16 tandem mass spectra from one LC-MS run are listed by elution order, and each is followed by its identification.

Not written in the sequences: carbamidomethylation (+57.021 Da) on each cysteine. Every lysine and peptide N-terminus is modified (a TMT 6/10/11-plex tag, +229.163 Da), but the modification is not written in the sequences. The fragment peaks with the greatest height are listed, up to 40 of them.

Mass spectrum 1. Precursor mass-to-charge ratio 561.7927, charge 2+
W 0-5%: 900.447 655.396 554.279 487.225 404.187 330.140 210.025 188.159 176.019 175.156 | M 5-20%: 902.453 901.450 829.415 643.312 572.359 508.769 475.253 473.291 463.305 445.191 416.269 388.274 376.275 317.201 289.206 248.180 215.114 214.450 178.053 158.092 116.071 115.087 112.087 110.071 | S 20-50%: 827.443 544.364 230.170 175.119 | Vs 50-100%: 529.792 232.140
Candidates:
* SVGVM[Oxidation]GDGR	99%
Precursor error: +0.6 ppm
Precursor neutral mass: 1121.571 Da
Assigned peaks:
- y1, 175.12
- y2, 232.14
- y4, 404.19
- b1, 317.20
- b2, 416.27
- b3, 473.29
- b4, 572.36
- y1-NH3, 158.09
- y2-NH3, 215.11
- y3-NH3, 330.14
- y5-CH4SO, 487.23
- y7-CH4SO, 643.31
- b5-CH4SO, 655.40
- b7-CH4SO, 827.44
- a1, 289.21
- a2, 388.27
- a4, 544.36
- p-CH4SO++, 529.79
- imm R-NH3, 112.09
- whole tag, 230.17

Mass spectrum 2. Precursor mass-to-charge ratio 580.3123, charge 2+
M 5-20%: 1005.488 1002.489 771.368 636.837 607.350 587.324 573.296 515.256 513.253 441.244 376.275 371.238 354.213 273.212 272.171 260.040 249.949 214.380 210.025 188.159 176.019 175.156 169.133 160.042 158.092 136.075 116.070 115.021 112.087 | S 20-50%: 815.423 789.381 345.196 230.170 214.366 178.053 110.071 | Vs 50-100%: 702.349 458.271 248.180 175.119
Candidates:
* DLEDSPVR	98%
Precursor error: +1.5 ppm
Precursor neutral mass: 1158.610 Da
Assigned peaks:
- y1, 175.12
- y3, 371.24
- y4, 458.27
- y5, 573.30
- y7, 815.42
- b1, 345.20
- b3, 587.32
- b4, 702.35
- b5, 789.38
- y1-NH3, 158.09
- y3-NH3, 354.21
- y4-NH3, 441.24
- b5-H2O, 771.37
- imm R-NH3, 112.09
- whole tag, 230.17

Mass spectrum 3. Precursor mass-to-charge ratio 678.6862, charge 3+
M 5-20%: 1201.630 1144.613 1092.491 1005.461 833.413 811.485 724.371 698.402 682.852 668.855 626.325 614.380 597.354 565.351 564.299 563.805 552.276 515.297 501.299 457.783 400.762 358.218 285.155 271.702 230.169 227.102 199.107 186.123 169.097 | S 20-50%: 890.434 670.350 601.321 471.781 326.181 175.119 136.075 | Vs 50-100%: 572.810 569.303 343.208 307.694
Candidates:
* RIDTLNSDGYTPEPAR	99%
Precursor error: -0.6 ppm
Species: Homo sapiens
Precursor neutral mass: 2033.037 Da
Assigned peaks:
- y1, 175.12
- y3, 343.21
- y5, 569.30
- y5++, 285.16
- y6, 670.35
- y7, 833.41
- y8, 890.43
- y9, 1005.46
- y10, 1092.49
- b3, 614.38
- b3++, 307.69
- b4++, 358.22
- b6++, 471.78
- b7++, 515.30
- b8, 1144.61
- b8++, 572.81
- b9, 1201.63
- b9++, 601.32
- b10++, 682.85
- y3-NH3, 326.18
- y5-NH3, 552.28
- b3-NH3, 597.35
- b4-NH3, 698.40
- b5-NH3, 811.49
- b8-H2O++, 563.81
- b8-NH3++, 564.30
- b11-H2O++, 724.37
- internal-PA, 169.10
- internal-TP, 199.11
- internal-PE, 227.10
- imm Y, 136.08
- whole tag, 230.17

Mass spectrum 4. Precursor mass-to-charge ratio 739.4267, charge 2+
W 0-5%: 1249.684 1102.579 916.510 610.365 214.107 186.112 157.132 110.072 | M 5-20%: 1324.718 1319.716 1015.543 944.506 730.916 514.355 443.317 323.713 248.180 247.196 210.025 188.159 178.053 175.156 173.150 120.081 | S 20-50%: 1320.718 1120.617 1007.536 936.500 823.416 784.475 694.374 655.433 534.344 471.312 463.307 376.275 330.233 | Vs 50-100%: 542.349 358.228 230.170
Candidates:
* QLALECASK	99%
Precursor error: +0.8 ppm
Precursor neutral mass: 1476.839 Da
Assigned peaks:
- y1, 376.28
- y2, 463.31
- y3, 534.34
- y4, 694.37
- y5, 823.42
- y6, 936.50
- y7, 1007.54
- y8, 1120.62
- b1, 358.23
- b2, 471.31
- b3, 542.35
- b4, 655.43
- b5, 784.48
- b6, 944.51
- b7, 1015.54
- b8, 1102.58
- a1, 330.23
- a2, 443.32
- a3, 514.36
- a6, 916.51
- p-NH3++, 730.92
- whole tag, 230.17

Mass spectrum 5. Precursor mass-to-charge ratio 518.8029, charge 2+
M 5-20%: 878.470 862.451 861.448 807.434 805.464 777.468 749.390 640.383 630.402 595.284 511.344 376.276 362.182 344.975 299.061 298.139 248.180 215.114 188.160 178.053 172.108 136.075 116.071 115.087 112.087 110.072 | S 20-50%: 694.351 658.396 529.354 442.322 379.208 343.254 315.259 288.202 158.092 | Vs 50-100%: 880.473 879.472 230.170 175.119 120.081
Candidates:
* IVSEFGR	99%
Precursor error: -0.3 ppm
Precursor neutral mass: 1035.591 Da
Assigned peaks:
- y1, 175.12
- y3, 379.21
- y5, 595.28
- y6, 694.35
- b1, 343.25
- b2, 442.32
- b3, 529.35
- b4, 658.40
- b5, 805.46
- y1-NH3, 158.09
- y2-NH3, 215.11
- y3-NH3, 362.18
- b3-H2O, 511.34
- b4-H2O, 640.38
- a1, 315.26
- a4, 630.40
- a5, 777.47
- imm R-NH3, 112.09
- imm F, 120.08
- whole tag, 230.17

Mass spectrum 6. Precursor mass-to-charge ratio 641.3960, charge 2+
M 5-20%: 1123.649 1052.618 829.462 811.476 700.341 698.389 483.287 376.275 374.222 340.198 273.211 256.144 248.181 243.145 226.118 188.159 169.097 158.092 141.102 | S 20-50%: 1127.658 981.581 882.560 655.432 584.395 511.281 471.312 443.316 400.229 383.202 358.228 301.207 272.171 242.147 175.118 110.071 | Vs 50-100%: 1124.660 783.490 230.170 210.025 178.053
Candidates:
* AGILAQVPAGR	99%
Precursor error: +0.5 ppm
Precursor neutral mass: 1280.777 Da
Assigned peaks:
- y1, 175.12
- y4, 400.23
- y7, 698.39
- y8, 811.48
- y10, 981.58
- b1, 301.21
- b2, 358.23
- b3, 471.31
- b4, 584.40
- b5, 655.43
- b6, 783.49
- b7, 882.56
- y1-NH3, 158.09
- y4-NH3, 383.20
- a1, 273.21
- a3, 443.32
- internal-PA-CO, 141.10
- internal-PA, 169.10
- internal-PAG, 226.12
- whole tag, 230.17

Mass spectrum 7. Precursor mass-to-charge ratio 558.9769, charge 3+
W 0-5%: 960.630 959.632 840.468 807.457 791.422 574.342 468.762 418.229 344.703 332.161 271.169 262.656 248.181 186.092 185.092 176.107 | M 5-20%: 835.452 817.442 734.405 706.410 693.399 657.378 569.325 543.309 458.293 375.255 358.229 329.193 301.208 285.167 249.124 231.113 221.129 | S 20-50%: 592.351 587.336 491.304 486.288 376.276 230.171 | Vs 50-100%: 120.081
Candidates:
* AGQTFTFTTDK	99%
Precursor error: +3.5 ppm
Precursor neutral mass: 1673.909 Da
Assigned peaks:
- y1, 376.28
- y2, 491.30
- y3, 592.35
- y4, 693.40
- y5, 840.47
- b1, 301.21
- b2, 358.23
- b3, 486.29
- b4, 587.34
- b5, 734.41
- b6, 835.45
- y3-H2O, 574.34
- b4-H2O, 569.33
- b6-H2O, 817.44
- a3, 458.29
- a5, 706.41
- a6, 807.46
- internal-TF-CO, 221.13
- internal-TF-H2O, 231.11
- internal-TF, 249.12
- imm F, 120.08
- whole tag, 230.17

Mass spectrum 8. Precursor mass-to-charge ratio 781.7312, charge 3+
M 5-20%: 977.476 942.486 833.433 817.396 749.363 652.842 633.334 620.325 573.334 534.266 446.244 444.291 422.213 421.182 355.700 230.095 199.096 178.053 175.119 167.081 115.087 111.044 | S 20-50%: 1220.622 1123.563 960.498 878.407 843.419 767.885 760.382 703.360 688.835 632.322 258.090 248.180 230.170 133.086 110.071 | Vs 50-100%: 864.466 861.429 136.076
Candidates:
* SEWAGTVYPCVPGHEIVGR	99%
Precursor error: +1.6 ppm
Precursor neutral mass: 2342.172 Da
Assigned peaks:
- y1, 175.12
- y4, 444.29
- y5, 573.33
- y6++, 355.70
- y8, 864.47
- b2, 446.24
- b3, 632.32
- b4, 703.36
- b5, 760.38
- b6, 861.43
- b7, 960.50
- b8, 1123.56
- b9, 1220.62
- b6-H2O, 843.42
- b7-H2O, 942.49
- a6, 833.43
- internal-PC-CO, 230.10
- internal-PC, 258.09
- internal-PGHE, 421.18
- internal-PGHEI, 534.27
- internal-PGHEIV, 633.33
- imm H, 110.07
- imm Y, 136.08
- whole tag, 230.17

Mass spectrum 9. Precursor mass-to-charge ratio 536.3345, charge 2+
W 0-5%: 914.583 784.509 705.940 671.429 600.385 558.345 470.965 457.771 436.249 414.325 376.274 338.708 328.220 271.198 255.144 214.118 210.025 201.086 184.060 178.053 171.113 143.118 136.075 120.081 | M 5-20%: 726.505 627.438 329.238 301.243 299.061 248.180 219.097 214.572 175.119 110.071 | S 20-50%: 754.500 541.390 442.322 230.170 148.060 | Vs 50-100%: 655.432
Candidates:
* VIVNVVAE	98%
Precursor error: +0.6 ppm
Precursor neutral mass: 1070.654 Da
Assigned peaks:
- y1, 148.06
- y2, 219.10
- b1, 329.24
- b2, 442.32
- b3, 541.39
- b4, 655.43
- b5, 754.50
- y2-H2O, 201.09
- a1, 301.24
- a2, 414.33
- a4, 627.44
- a5, 726.51
- internal-VA-CO, 143.12
- internal-VA, 171.11
- internal-VN, 214.12
- whole tag, 230.17

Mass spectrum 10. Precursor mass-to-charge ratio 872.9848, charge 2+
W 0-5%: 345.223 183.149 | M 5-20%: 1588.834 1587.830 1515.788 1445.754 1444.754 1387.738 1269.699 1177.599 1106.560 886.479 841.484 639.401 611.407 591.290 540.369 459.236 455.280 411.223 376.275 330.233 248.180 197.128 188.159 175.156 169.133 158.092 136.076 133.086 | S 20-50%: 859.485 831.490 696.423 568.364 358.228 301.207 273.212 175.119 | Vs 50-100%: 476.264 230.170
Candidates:
* AGPLAGYPVVDMGIR	99%
Precursor error: +0.3 ppm
Precursor neutral mass: 1743.955 Da
Assigned peaks:
- y1, 175.12
- y3, 345.22
- y4, 476.26
- y5, 591.29
- y8, 886.48
- y10, 1106.56
- y11, 1177.60
- y13, 1387.74
- y14, 1444.75
- b1, 301.21
- b2, 358.23
- b3, 455.28
- b4, 568.36
- b5, 639.40
- b6, 696.42
- b7, 859.49
- b11, 1269.70
- y1-NH3, 158.09
- y4-NH3, 459.24
- a1, 273.21
- a2, 330.23
- a4, 540.37
- a5, 611.41
- a7, 831.49
- internal-PV-CO, 169.13
- internal-PV, 197.13
- internal-PVVD, 411.22
- imm Y, 136.08
- whole tag, 230.17
- y14 M+1, 1445.75

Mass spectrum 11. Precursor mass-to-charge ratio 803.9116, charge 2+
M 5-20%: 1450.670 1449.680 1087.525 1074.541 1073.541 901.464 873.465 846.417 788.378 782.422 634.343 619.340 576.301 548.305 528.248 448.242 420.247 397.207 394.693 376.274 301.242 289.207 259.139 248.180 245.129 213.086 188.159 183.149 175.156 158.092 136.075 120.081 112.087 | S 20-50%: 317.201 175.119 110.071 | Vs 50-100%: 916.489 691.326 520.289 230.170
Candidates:
* SMQDPIADMLTR	99%
Precursor error: +1.8 ppm
Precursor neutral mass: 1605.809 Da
Assigned peaks:
- y1, 175.12
- y4, 520.29
- y8, 916.49
- b1, 317.20
- b2, 448.24
- b3, 576.30
- b4, 691.33
- b5, 788.38
- b6, 901.46
- b8, 1087.53
- y1-NH3, 158.09
- y2-NH3, 259.14
- a1, 289.21
- a2, 420.25
- a3, 548.31
- a6, 873.47
- internal-DP, 213.09
- internal-ML, 245.13
- internal-DPIA, 397.21
- internal-PIADM, 528.25
- imm R-NH3, 112.09
- whole tag, 230.17

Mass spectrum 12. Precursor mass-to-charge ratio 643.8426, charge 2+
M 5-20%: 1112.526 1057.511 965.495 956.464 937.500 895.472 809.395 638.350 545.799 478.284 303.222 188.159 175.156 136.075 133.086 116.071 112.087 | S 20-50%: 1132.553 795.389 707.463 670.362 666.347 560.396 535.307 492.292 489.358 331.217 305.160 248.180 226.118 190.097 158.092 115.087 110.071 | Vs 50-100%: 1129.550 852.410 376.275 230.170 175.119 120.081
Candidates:
* TFGMEGLFR	99%
Precursor error: +1.1 ppm
Precursor neutral mass: 1285.671 Da
Assigned peaks:
- y1, 175.12
- y4, 492.29
- y7, 809.40
- y8, 956.46
- b1, 331.22
- b2, 478.28
- b3, 535.31
- b4, 666.35
- b5, 795.39
- b6, 852.41
- b7, 965.50
- y1-NH3, 158.09
- y2-NH3, 305.16
- a1, 303.22
- a4, 638.35
- a7, 937.50
- imm R-NH3, 112.09
- imm F, 120.08
- whole tag, 230.17

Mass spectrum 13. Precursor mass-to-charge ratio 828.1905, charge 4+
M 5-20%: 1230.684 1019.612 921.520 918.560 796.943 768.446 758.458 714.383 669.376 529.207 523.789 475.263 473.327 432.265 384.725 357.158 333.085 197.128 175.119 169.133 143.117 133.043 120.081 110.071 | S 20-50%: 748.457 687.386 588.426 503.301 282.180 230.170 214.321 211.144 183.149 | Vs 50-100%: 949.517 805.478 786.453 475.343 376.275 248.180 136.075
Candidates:
* TTAPSVYPLAPVCGDTTGSSVTLGCLVK	90%
Precursor error: -2.2 ppm
Precursor neutral mass: 3308.733 Da
Assigned peaks:
- y1, 376.28
- y2, 475.34
- y3, 588.43
- y4, 748.46
- y5, 805.48
- y6, 918.56
- y7, 1019.61
- b2, 432.27
- b3, 503.30
- b5, 687.39
- b6, 786.45
- b7, 949.52
- b10, 1230.68
- b5-H2O, 669.38
- b6-H2O, 768.45
- a6, 758.46
- a7, 921.52
- internal-PV-CO, 169.13
- internal-PL-CO, 183.15
- internal-PV, 197.13
- internal-PL, 211.14
- internal-PLA, 282.18
- internal-CGD, 333.09
- internal-PVC, 357.16
- internal-PVCGD, 529.21
- imm C(cam), 133.04
- imm Y, 136.08
- whole tag, 230.17

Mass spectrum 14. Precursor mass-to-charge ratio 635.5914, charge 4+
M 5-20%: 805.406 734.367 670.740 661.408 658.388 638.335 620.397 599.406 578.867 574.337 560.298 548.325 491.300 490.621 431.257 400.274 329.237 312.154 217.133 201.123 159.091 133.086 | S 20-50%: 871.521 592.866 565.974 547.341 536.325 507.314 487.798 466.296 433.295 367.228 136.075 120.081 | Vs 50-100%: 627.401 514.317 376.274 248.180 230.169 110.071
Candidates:
* VANLPFVGSDVLASAACM[Oxidation]DK	90%
Precursor error: +5.4 ppm
Precursor neutral mass: 2538.336 Da
Assigned peaks:
- y1, 376.27
- y2, 491.30
- y3, 638.34
- b1, 329.24
- b2, 400.27
- b3, 514.32
- b4, 627.40
- b6, 871.52
- y3-CH4SO, 574.34
- y4-CH4SO, 734.37
- y5-CH4SO, 805.41
- a4, 599.41
- imm F, 120.08
- whole tag, 230.17

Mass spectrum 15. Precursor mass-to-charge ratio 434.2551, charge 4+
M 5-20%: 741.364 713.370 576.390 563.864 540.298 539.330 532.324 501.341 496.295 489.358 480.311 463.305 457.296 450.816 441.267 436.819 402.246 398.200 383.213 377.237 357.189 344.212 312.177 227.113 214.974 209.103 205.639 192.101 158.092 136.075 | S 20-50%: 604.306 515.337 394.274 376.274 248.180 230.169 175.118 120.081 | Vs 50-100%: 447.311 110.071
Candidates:
* AHGGENIHIISK	90%
Precursor error: -4.4 ppm
Precursor neutral mass: 1732.991 Da
Assigned peaks:
- y1, 376.27
- y2, 463.31
- y3, 576.39
- b6++, 398.20
- imm H, 110.07
- whole tag, 230.17

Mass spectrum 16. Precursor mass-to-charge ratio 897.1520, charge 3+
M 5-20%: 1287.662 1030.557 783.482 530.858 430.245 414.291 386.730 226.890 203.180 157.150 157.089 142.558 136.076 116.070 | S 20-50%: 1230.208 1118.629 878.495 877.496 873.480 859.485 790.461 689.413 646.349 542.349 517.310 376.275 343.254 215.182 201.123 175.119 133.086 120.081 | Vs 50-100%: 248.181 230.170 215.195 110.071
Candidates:
* LAQFTSLQADLENGVNLEQTIR	99%
Precursor error: +2.1 ppm
Precursor neutral mass: 2688.434 Da
Assigned peaks:
- y1, 175.12
- y4, 517.31
- y5, 646.35
- y7, 873.48
- b1, 343.25
- b2, 414.29
- b3, 542.35
- b4, 689.41
- b5, 790.46
- b6, 877.50
- b8, 1118.63
- b6-H2O, 859.49
- b10-NH3, 1287.66
- imm F, 120.08
- whole tag, 230.17

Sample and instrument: The digest was prepared with trypsin.